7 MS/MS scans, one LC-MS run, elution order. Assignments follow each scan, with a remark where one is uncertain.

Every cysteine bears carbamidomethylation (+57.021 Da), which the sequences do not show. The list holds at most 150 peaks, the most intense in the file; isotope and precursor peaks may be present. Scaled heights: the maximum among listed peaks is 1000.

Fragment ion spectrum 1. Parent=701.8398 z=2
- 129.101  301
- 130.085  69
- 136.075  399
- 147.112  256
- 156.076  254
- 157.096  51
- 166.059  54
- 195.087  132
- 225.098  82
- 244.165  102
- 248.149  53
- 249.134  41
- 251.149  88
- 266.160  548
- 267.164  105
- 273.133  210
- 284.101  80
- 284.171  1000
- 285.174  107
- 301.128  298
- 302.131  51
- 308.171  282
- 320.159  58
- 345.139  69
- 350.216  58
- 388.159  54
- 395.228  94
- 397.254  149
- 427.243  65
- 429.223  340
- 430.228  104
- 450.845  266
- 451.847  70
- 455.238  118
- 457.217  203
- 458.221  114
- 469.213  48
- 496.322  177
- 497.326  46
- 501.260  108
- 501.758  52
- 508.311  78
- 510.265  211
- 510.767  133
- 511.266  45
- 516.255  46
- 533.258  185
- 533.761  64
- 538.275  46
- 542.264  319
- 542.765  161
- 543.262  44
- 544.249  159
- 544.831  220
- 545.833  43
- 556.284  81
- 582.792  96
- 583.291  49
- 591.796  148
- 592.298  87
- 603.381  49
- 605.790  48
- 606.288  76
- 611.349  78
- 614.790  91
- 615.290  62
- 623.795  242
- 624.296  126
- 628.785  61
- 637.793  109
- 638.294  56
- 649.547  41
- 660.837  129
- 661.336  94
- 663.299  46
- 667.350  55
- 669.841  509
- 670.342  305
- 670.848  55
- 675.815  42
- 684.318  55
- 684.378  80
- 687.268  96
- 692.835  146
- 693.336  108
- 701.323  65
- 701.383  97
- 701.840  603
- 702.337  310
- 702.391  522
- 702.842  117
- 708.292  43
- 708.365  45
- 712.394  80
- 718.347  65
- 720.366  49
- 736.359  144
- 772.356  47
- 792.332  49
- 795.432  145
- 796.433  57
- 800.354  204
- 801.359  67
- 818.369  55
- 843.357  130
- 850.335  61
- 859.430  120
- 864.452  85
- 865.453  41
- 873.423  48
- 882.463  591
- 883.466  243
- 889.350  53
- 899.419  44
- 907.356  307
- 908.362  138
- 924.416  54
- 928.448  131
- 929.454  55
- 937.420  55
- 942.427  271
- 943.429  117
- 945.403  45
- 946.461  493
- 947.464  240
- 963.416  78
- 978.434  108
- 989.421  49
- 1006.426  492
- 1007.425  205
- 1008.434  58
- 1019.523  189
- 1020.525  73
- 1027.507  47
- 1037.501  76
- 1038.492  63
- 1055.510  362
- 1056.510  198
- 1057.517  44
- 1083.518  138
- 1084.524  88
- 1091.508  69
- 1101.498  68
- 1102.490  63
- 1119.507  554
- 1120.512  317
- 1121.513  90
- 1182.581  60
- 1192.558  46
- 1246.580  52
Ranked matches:
  GVYHSM(ox)TDVIHK [99%]
Mods: oxidation on M6
Fragment annotation:
- 284.17: y2
- 701.84: p^2
- 882.46: y8-64
- 1119.51: b10
- 266.16: y2-18
- 669.84: p-64^2
- 946.46: y8
- 1006.43: b9
- 136.08: imm. Y
- 1055.51: b10-64
- 429.22: a4
- 542.26: y9^2
- 1120.51: b10 isotope
- 702.34: p^2 isotope
- 907.36: b8
- 670.34: p-64^2 isotope
- 129.10: a2
- 301.13: int(YH)
- 942.43: b9-64
- 147.11: y1
- 883.47: y8-64 isotope
- 623.80: y10^2
- 947.46: y8 isotope
- 510.27: y9-64^2
- 273.13: int(YH-28)
- 1007.43: b9 isotope
- 457.22: b4
- 1056.51: b10-64 isotope
- 1019.52: y9-64
- 533.26: y9-18^2
- 496.32: y4
- 542.77: y9^2 isotope
- 544.25: b5
- 397.25: y3
- 591.80: y10-64^2
- 692.84: p-18^2
- 795.43: y7-64
- 908.36: b8 isotope
- 1083.52: y9
- 510.77: y9-64^2 isotope
- 928.45: y8-18
- 843.36: b8-64
- 624.30: y10^2 isotope
- 859.43: y7
- 702.84: p^2 2nd isotope
- 943.43: b9-64 isotope
- 458.22: b4 isotope
- 978.43: a9
- 693.34: p-18^2 isotope
- 285.17: y2 isotope
- 267.16: y2-18 isotope
- 430.23: a4 isotope
- 614.79: y10-18^2
- 1121.51: b10 2nd isotope
- 251.15: int(IH)
- 1084.52: y9 isotope
- 592.30: y10-64^2 isotope
- 225.10: int(HS)
- 712.39: y6
- 611.35: y5
- 1020.53: y9-64 isotope
- 1091.51: a10
- 130.09: y1-17
- 1101.50: b10-18
- 533.76: y9-18^2 isotope
- 615.29: y10-18^2 isotope
- 628.79: b11^2
- 1182.58: y10-64
- 350.22: int(VIH)
- 1008.43: b9 2nd isotope
- 320.16: b3
- 796.43: y7-64 isotope
- 929.45: y8-18 isotope
- 670.85: p-64^2 2nd isotope
- 388.16: int(YHS)
- 889.35: b8-18
- 1246.58: y10
- 302.13: int(YH) isotope
- 157.10: b2
- 792.33: b7
- 516.26: a5
- 497.33: y4 isotope
- 511.27: y9-64^2 2nd isotope
- 1057.52: b10-64 2nd isotope
- 543.26: y9^2 2nd isotope

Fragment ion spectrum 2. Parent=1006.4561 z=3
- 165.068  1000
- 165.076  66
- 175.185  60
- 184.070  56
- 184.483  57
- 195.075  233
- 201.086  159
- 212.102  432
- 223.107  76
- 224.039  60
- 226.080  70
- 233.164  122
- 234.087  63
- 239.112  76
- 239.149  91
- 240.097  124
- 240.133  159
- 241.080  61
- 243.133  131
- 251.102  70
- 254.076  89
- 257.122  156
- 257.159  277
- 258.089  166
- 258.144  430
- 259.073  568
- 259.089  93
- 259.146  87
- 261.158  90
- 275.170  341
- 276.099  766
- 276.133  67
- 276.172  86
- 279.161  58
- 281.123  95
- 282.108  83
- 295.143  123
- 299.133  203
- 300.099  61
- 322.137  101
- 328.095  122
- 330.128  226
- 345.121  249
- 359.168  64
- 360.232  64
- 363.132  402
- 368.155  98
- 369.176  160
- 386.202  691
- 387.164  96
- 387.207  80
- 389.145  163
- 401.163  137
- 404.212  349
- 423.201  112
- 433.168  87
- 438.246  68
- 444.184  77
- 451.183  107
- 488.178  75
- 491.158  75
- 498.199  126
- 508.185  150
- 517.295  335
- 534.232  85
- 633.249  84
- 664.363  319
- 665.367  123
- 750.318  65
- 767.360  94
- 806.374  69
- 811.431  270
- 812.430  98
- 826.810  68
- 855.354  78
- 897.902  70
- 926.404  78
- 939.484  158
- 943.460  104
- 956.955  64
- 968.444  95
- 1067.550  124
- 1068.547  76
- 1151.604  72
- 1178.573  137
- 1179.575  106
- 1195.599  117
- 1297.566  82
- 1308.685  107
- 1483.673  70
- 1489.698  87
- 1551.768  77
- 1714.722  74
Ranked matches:
  M(ox)QSYAEEAVSAHM(ox)QNLQQQFFIEQK [90%]
Mods: oxidation on M1 and oxidation on M13
Fragment annotation:
- 276.10: b2
- 386.20: y3-18
- 259.07: b2-17
- 212.10: b2-64
- 258.14: y2-17
- 363.13: b3
- 404.21: y3
- 275.17: y2
- 517.30: y4
- 664.36: y5
- 257.16: y2-18
- 811.43: y6
- 345.12: b3-18
- 330.13: int(AEE)
- 299.13: b3-64
- 258.09: b2-18
- 201.09: int(AE)
- 939.48: y7
- 257.12: int(QQ)
- 508.19: b4-18
- 1178.57: y9-17
- 401.16: int(AEEA)
- 243.13: int(IE)
- 1067.55: y8
- 665.37: y5 isotope
- 295.14: int(FF)
- 233.16: int(FI-28)
- 1195.60: y9
- 423.20: int(QFF)
- 1308.69: y10
- 451.18: int(SYAE)
- 1179.58: y9-17 isotope
- 322.14: int(SYA)
- 812.43: y6 isotope
- 259.09: int(EE)
- 261.16: int(FI)
- 259.15: y2-17 isotope
- 276.17: y2 isotope
- 387.21: y3-18 isotope
- 223.11: int(SY-28)
- 1068.55: y8 isotope
- 251.10: int(SY)
- 276.13: int(QF)
- 241.08: int(EE-18)

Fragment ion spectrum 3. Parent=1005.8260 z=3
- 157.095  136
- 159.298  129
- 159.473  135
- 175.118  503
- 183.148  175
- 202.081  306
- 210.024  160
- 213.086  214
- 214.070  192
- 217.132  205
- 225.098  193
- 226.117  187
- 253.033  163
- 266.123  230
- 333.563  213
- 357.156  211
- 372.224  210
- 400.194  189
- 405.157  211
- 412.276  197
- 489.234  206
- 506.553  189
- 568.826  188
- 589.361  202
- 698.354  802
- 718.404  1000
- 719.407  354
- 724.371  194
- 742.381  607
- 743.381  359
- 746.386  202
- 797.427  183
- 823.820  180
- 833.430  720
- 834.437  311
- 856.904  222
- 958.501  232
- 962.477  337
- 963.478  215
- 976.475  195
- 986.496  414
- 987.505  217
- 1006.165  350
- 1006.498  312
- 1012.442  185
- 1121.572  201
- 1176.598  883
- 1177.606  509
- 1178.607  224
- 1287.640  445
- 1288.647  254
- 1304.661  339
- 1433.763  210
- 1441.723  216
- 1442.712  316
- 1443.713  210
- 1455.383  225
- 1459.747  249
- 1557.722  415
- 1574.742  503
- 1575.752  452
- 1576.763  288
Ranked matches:
  RQDALGTPFCITVDHQTLEDETVTIR [90%]
Mods: only the fixed ones
Fragment annotation:
- 718.40: y6
- 1176.60: y10
- 833.43: y7
- 742.38: b7
- 1177.61: y10 isotope
- 175.12: y1
- 1574.74: b14
- 1575.75: b14 isotope
- 1287.64: y11-17
- 1557.72: b14-17
- 986.50: b9
- 743.38: b7 isotope
- 719.41: y6 isotope
- 1304.66: y11
- 962.48: y8
- 1442.71: b13-17
- 834.44: y7 isotope
- 1576.76: b14 2nd isotope
- 1288.65: y11-17 isotope
- 1459.75: b13
- 958.50: a9
- 266.12: int(HQ)
- 1178.61: y10 2nd isotope
- 987.51: b9 isotope
- 1441.72: y12
- 963.48: y8 isotope
- 405.16: int(PFC)
- 372.22: y3-17
- 1443.71: b13-17 isotope
- 589.36: y5
- 724.37: b7-18
- 400.19: b3

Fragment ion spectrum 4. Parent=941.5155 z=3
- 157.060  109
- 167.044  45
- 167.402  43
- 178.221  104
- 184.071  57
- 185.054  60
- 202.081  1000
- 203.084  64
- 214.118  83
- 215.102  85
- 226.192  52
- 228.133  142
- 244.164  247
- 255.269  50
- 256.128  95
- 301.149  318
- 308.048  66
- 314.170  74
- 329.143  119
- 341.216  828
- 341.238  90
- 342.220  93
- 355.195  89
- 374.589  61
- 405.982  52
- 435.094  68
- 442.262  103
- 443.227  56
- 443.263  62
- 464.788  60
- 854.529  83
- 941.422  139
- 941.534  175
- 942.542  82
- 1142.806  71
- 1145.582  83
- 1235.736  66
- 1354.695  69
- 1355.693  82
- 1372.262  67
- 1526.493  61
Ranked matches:
  SNVVDVNINLTDVKDDKVLVTVTPPK [60%]
Fragment annotation:
- 202.08: b2
- 341.22: y3
- 301.15: b3
- 244.16: y2
- 228.13: int(NI)
- 329.14: int(DVN)
- 442.26: y4
- 342.22: y3 isotope
- 215.10: int(VD)
- 854.53: y8
- 214.12: int(NV)
- 314.17: int(VVD)
- 203.08: b2 isotope
- 443.26: y4 isotope
- 185.05: b2-17
- 184.07: b2-18

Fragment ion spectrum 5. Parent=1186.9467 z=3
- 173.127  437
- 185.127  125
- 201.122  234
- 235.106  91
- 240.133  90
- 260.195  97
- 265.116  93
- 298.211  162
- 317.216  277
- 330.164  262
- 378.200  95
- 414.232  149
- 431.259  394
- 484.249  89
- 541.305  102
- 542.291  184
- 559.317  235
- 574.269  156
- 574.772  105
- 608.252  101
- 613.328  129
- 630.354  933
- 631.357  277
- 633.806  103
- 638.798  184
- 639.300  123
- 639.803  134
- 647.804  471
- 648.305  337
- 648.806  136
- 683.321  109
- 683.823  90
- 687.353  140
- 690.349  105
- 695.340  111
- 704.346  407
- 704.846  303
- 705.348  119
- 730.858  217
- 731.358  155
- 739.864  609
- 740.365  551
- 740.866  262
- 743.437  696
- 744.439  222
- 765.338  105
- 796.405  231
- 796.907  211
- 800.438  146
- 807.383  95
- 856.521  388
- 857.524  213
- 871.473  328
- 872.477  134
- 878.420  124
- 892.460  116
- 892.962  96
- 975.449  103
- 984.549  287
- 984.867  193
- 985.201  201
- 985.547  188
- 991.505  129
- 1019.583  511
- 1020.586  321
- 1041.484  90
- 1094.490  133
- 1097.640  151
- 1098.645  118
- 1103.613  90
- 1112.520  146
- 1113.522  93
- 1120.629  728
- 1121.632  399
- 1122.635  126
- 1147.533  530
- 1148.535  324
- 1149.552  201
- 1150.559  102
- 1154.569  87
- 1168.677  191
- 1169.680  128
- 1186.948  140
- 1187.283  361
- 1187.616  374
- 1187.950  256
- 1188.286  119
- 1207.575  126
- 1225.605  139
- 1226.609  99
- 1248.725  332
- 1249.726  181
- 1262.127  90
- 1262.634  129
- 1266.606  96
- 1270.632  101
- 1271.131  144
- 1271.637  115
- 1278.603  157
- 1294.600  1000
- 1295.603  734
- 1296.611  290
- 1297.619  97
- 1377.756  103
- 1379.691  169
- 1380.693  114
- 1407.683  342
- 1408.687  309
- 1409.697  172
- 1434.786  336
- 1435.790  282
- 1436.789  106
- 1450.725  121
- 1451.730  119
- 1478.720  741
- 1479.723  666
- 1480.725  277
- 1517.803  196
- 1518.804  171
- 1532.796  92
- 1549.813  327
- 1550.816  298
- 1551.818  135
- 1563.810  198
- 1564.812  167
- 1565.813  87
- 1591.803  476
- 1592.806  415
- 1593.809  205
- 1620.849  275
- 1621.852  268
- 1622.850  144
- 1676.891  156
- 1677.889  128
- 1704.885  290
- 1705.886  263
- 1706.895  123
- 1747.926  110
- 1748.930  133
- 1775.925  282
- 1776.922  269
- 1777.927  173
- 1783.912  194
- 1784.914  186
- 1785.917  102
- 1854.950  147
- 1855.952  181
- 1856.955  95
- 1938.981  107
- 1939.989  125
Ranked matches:
  SIEYDPNRTAFIALLAYADGEKTYIIAQNGLK [99%]
Mods: none
Fragment annotation:
- 1294.60: b11
- 630.35: y6
- 1478.72: b13
- 1295.60: b11 isotope
- 1120.63: y10
- 743.44: y7
- 1479.72: b13 isotope
- 739.86: b13^2
- 740.37: b13^2 isotope
- 1147.53: b10
- 1019.58: y9
- 1591.80: b14
- 647.80: b11^2
- 173.13: a2
- 1592.81: b14 isotope
- 704.35: b12^2
- 1121.63: y10 isotope
- 431.26: y4
- 856.52: y8
- 1187.62: p^3 2nd isotope
- 1187.28: p^3 isotope
- 1407.68: b12
- 648.31: b11^2 isotope
- 1434.79: y13
- 1248.73: y11
- 1549.81: y14
- 1148.54: b10 isotope
- 1020.59: y9 isotope
- 1408.69: b12 isotope
- 704.85: b12^2 isotope
- 1550.82: y14 isotope
- 1704.89: b15
- 1296.61: b11 2nd isotope
- 1435.79: y13 isotope
- 1775.93: b16
- 631.36: y6 isotope
- 317.22: y3
- 1480.73: b13 2nd isotope
- 1620.85: y15
- 1776.92: b16 isotope
- 1621.85: y15 isotope
- 1705.89: b15 isotope
- 330.16: b3
- 740.87: b13^2 2nd isotope
- 1187.95: p^3 3rd isotope
- 559.32: y5
- 201.12: b2
- 796.41: b14^2
- 744.44: y7 isotope
- 730.86: b13-18^2
- 857.52: y8 isotope
- 796.91: b14^2 isotope
- 1593.81: b14 2nd isotope
- 1563.81: a14
- 1783.91: y16
- 1784.91: y16 isotope
- 542.29: y5-17
- 638.80: b11-18^2
- 1855.95: y17 isotope
- 1249.73: y11 isotope
- 1777.93: b16 2nd isotope
- 1409.70: b12 2nd isotope
- 1379.69: a12
- 1564.81: a14 isotope
- 298.21: int(IAL)
- 1676.89: a15
- 574.27: b10^2
- 731.36: b13-18^2 isotope
- 414.23: y4-17
- 1854.95: y17
- 1622.85: y15 2nd isotope
- 1271.13: b23^2 isotope
- 687.35: int(PNRTAF)
- 1186.95: p^3
- 648.81: b11^2 2nd isotope
- 1551.82: y14 2nd isotope
- 639.80: b11-18^2 2nd isotope
- 1748.93: a16 isotope
- 613.33: y6-17
- 1677.89: a15 isotope
- 1122.64: y10 2nd isotope
- 1939.99: b17 isotope
- 185.13: int(IA)
- 639.30: b11-18^2 isotope
- 1706.90: b15 2nd isotope
- 1450.73: a13
- 705.35: b12^2 2nd isotope
- 1451.73: a13 isotope
- 892.46: y16^2
- 1271.64: b23^2 2nd isotope
- 1380.69: a12 isotope
- 695.34: b12-18^2
- 1747.93: a16
- 1938.98: b17
- 1436.79: y13 2nd isotope
- 574.77: b10^2 isotope
- 1377.76: y12
- 975.45: b8
- 1785.92: y16 2nd isotope
- 1270.63: b23^2
- 608.25: b5
- 1297.62: b11 3rd isotope
- 260.20: y2
- 1266.61: a11
- 892.96: y16^2 isotope
- 1856.96: y17 2nd isotope
- 378.20: int(TYI)
- 265.12: int(TY)
- 1532.80: y14-17
- 235.11: int(AY)
- 1103.61: y10-17
- 1565.81: a14 2nd isotope

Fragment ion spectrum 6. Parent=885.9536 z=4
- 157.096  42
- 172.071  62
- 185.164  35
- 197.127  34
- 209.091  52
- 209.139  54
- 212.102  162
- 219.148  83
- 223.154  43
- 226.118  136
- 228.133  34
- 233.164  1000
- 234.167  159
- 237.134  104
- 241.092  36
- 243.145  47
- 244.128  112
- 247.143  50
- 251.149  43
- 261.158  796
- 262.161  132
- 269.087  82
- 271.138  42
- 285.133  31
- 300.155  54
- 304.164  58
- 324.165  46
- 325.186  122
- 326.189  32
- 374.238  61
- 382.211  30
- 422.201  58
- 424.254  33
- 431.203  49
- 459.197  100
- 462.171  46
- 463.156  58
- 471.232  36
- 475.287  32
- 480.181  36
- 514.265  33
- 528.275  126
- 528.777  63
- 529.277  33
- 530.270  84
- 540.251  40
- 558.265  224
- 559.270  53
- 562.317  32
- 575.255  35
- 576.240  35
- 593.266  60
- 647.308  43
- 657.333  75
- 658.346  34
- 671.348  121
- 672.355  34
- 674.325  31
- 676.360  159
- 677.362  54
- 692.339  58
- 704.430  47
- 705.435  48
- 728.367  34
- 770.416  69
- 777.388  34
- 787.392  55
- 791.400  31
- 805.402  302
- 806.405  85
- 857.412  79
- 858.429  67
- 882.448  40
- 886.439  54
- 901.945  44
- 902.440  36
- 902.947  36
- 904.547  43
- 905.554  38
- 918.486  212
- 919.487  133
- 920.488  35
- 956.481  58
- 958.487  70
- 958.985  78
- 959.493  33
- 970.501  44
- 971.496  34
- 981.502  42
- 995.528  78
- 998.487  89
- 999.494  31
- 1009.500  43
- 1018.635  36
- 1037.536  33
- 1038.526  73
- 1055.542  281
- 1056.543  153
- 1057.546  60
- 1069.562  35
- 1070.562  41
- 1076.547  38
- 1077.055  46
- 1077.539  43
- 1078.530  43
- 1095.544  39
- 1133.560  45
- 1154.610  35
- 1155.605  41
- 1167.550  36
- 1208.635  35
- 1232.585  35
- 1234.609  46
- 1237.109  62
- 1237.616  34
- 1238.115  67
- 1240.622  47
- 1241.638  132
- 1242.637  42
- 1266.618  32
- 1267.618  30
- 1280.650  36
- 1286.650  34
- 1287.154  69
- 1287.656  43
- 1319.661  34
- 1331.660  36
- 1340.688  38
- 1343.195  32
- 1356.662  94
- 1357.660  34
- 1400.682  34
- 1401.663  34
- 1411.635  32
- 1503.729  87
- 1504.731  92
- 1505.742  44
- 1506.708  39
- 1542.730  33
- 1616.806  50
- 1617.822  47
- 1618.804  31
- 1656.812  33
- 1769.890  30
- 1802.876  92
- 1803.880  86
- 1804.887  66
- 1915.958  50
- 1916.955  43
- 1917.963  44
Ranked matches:
  LFVGNGGPNLVSSFHVIGEIFDSVHIEGGSTINK [99%]
Mods: none
Fragment annotation:
- 233.16: a2
- 261.16: b2
- 805.40: y8
- 1055.54: y10
- 918.49: y9
- 212.10: int(PN)
- 676.36: y7
- 234.17: a2 isotope
- 1056.54: y10 isotope
- 919.49: y9 isotope
- 1241.64: y12
- 262.16: b2 isotope
- 528.28: y10^2
- 325.19: int(PNL)
- 244.13: y2-17
- 237.13: int(HV)
- 459.20: int(SSFH)
- 1356.66: y13
- 1504.73: y14 isotope
- 1802.88: y17
- 1503.73: y14
- 1803.88: y17 isotope
- 806.41: y8 isotope
- 219.15: int(FV-28)
- 958.99: y18^2 isotope
- 1038.53: y10-17
- 958.49: y18^2
- 1287.15: y24^2 isotope
- 1238.12: y23^2 2nd isotope
- 1804.89: y17 2nd isotope
- 528.78: y10^2 isotope
- 1237.11: y23^2
- 172.07: int(GN)
- 374.24: y3
- 1057.55: y10 2nd isotope
- 304.16: int(FVG)
- 787.39: y8-18
- 300.16: int(IGE)
- 209.14: int(HV-28)
- 677.36: y7 isotope
- 1616.81: y15
- 1915.96: y18
- 247.14: int(FV)
- 243.15: b2-18
- 1617.82: y15 isotope
- 324.17: int(SVH)
- 1234.61: b24-18^2
- 1077.06: y20^2 isotope
- 901.95: y17^2
- 1505.74: y14 2nd isotope
- 1917.96: y18 2nd isotope
- 251.15: int(HI)
- 223.15: int(HI-28)
- 1287.66: y24^2 2nd isotope
- 1916.96: y18 isotope
- 157.10: int(VG)
- 271.14: int(VGN)
- 1242.64: y12 isotope
- 1155.61: b12
- 1076.55: y20^2
- 902.95: y17^2 2nd isotope
- 471.23: int(SFHV)
- 902.44: y17^2 isotope
- 1154.61: y11
- 920.49: y9 2nd isotope
- 1286.65: y24^2
- 1237.62: y23^2 isotope
- 1357.66: y13 isotope
- 228.13: int(NL)
- 658.35: y7-18
- 1037.54: y10-18
- 959.49: y18^2 2nd isotope
- 529.28: y10^2 2nd isotope
- 424.25: int(PNLV)
- 514.27: b5-17
- 326.19: int(PNL) isotope
- 475.29: y4
- 562.32: y5
- 1343.20: y25^2
- 285.13: int(FH)

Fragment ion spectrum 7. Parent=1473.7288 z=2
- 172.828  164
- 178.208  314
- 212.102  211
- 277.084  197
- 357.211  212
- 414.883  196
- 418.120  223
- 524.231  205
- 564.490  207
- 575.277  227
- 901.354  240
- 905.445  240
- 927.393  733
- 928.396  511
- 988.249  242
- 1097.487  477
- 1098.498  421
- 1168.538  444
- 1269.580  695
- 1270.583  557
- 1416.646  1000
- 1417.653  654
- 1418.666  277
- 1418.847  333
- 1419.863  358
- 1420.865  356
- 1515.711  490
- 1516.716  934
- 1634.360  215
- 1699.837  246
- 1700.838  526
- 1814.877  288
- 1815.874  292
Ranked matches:
  TIGSYAAALNGLDAIVFTAGIGENSSFMR [90%]
Mods: none
Fragment annotation:
- 1416.65: y13
- 927.39: y8
- 1269.58: y12
- 1417.65: y13 isotope
- 1270.58: y12 isotope
- 928.40: y8 isotope
- 1515.71: y14
- 1097.49: y10
- 1168.54: y11
- 1098.50: y10 isotope
- 1815.87: y17 isotope
- 1814.88: y17
- 1418.67: y13 2nd isotope
- 1699.84: y16
- 575.28: b6-18

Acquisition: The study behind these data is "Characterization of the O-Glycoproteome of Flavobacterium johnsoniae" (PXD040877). In terms of species, the sample is from Flavobacterium johnsoniae UW101. Conditions of this sample: strain: UW101; material: soluble fraction; extract: SDS-PAGE gel bands, trypsin digest. Enzyme: trypsin. Which instrument? Orbitrap Fusion Lumos.